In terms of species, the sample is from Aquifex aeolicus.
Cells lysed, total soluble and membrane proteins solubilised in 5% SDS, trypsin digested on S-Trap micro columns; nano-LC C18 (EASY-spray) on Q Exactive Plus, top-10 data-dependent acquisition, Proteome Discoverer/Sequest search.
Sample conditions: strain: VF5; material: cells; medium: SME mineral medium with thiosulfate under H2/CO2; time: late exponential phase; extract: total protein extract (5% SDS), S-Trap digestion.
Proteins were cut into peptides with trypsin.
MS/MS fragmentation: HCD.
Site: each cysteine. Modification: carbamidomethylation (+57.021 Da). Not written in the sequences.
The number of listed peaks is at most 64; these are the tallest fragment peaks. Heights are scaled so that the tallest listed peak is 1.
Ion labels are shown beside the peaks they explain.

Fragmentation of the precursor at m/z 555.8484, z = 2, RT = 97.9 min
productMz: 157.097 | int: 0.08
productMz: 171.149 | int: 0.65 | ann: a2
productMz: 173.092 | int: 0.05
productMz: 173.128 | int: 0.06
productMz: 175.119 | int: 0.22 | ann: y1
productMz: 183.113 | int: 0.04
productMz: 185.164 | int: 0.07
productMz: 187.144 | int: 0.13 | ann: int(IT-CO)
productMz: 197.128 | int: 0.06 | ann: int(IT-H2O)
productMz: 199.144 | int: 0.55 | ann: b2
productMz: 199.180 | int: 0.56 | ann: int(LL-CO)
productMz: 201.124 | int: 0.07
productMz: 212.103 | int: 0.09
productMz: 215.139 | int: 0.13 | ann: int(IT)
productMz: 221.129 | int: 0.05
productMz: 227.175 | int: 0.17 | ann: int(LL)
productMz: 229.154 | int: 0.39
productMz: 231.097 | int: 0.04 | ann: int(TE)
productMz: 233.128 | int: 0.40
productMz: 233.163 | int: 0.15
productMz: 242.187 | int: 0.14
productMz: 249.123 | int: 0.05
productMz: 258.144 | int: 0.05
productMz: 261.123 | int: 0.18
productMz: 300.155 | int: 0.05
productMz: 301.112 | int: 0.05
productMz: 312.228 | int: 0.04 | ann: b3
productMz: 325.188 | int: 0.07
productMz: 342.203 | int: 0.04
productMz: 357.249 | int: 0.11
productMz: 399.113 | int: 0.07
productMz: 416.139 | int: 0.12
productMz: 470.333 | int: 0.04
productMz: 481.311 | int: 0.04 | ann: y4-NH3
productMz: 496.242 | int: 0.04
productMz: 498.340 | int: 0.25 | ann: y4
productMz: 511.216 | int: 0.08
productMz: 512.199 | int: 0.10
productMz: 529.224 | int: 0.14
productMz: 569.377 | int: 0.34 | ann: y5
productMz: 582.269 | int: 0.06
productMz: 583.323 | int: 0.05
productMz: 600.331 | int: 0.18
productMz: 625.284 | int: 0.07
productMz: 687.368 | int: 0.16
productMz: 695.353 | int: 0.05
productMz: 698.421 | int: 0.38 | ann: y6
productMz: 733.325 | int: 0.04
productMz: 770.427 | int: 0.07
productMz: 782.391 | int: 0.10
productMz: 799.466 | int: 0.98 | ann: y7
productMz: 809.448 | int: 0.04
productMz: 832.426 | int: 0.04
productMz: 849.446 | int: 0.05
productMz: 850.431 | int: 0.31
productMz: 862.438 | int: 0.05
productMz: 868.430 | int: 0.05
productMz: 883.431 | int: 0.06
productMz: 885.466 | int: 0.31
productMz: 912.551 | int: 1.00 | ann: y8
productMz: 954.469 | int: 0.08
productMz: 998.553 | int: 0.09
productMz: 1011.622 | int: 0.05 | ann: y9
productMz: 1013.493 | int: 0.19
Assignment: VVITEAPLLR
Probability: 99%
Calculated monoisotopic mass: 1109.6808 Da | Mass error: +1.3 ppm | From protein: Heme O oxygenase (ctaA, O66543) | Position in protein: 127-136 | Taxon: Aquifex aeolicus | Neutral mass: 1109.682 Da | Order not shown by the fragments: P7-L9